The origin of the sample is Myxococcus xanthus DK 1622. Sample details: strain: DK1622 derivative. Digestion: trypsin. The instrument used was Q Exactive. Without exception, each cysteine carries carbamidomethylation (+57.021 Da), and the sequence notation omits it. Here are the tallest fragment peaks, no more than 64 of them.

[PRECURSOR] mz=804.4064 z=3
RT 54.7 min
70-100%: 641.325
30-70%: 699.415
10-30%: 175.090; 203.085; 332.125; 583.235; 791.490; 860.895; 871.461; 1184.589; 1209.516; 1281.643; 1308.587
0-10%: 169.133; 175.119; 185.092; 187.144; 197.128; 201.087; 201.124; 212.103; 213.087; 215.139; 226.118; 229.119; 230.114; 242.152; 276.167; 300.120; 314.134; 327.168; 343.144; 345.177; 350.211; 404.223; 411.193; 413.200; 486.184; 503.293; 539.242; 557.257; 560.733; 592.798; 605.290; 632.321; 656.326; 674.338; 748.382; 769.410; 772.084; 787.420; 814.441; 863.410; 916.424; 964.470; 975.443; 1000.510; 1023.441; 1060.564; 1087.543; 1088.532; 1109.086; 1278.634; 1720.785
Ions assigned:
- y1, 175.12
- y2, 276.17
- y3, 404.22
- y4, 503.29
- y6, 699.42
- y6^2+, 350.21
- y7, 814.44
- y8, 871.46
- y9, 1000.51
- y10, 1087.54
- y11, 1184.59
- y11^2+, 592.80
- y12, 1281.64
- y12^2+, 641.33
- b4, 345.18
- b7, 674.34
- b8, 787.42
- y12-18^2+, 632.32
- b3-18, 226.12
- b4-18, 327.17
- b6-18, 557.26
- b7-18, 656.33
- b8-18, 769.41
- internal PV-28, 169.13
- internal PS, 185.09
- internal PV, 197.13
- internal VT, 201.12
- internal NP, 212.10
- internal DP, 213.09
- internal EV, 229.12
- internal QT, 230.11
- internal LQ, 242.15
- internal PSE, 314.13
- internal PSEGD, 486.18
- internal PPSEGD, 583.24
Putative peptide: GSVTTEVLQTNPPSEGDPVVQTR (99%)
Mass error: -0.1 ppm
Protein: Mce family protein (MXAN_3719, Q1D618)
Residues: 359-381
Protein's organism: Myxococcus xanthus
Order taken from the database: G1-T4, T5-V7, Q9-N11, P18-V19
Another precursor seems to contribute: MAEMTQPDSIVWCDGSEAEKK, 3+, precursor 804.69. Ions: b2 203.09, b3 332.13, y7 748.38, y8 863.41, y9 1023.44, y10 1209.52, y11 1308.59, y15 1720.79